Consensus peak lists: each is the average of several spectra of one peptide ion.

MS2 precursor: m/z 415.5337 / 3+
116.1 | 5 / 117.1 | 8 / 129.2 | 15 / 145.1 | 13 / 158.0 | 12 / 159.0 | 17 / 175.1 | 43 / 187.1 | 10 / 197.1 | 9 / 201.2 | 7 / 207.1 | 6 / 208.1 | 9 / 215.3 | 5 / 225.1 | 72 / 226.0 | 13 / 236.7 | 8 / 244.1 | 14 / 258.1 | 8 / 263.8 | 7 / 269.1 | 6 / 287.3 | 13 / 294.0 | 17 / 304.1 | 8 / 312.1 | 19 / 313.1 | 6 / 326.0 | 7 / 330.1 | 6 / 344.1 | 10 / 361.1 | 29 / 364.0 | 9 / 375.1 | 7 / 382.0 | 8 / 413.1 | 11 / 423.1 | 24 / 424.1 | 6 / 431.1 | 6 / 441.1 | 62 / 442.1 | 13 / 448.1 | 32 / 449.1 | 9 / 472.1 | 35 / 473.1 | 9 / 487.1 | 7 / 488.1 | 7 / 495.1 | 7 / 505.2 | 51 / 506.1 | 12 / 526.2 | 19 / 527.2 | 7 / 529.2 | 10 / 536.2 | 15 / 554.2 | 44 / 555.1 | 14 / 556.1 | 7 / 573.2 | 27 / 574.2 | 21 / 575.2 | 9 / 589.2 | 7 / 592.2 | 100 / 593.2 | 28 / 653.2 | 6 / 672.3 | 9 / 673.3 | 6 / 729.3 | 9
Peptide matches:
* SHSELVSGSGER (99%)
Molecular formula: C49H81N17O21; Monoisotopic mass: 1243.5793 Da; Matched intensity: 65%; Residues whose order the peaks leave open: S1-H2
Fragment assignments: 175.1 = y1; 304.1 = y2; 361.1 = y3; 448.1 = y4; 505.2 = y5; 592.2 = y6; 225.1 = b2; 312.1 = b3; 441.1 = b4; 554.2 = b5; 653.2 = b6; 158.0 = y1-NH3; 344.1 = y3-NH3; 431.1 = y4-NH3; 487.1 = y5-H2O; 488.1 = y5-NH3; 294.0 = b3-H2O; 423.1 = b4-H2O; 197.1 = a2; 413.1 = a4; 526.2 = a5; 536.2 = b5-H2O or b11^2+; 424.1 = b4-H2O M+1; 442.1 = b4 M+1; 449.1 = y4 M+1; 506.1 = y5 M+1; 555.1 = b5 M+1; 593.2 = y6 M+1

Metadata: The biological source of the sample is Zea mays. Fragmentation was carried out by HCD. Low-resolution MS/MS; allow 0.5 m/z on fragment masses.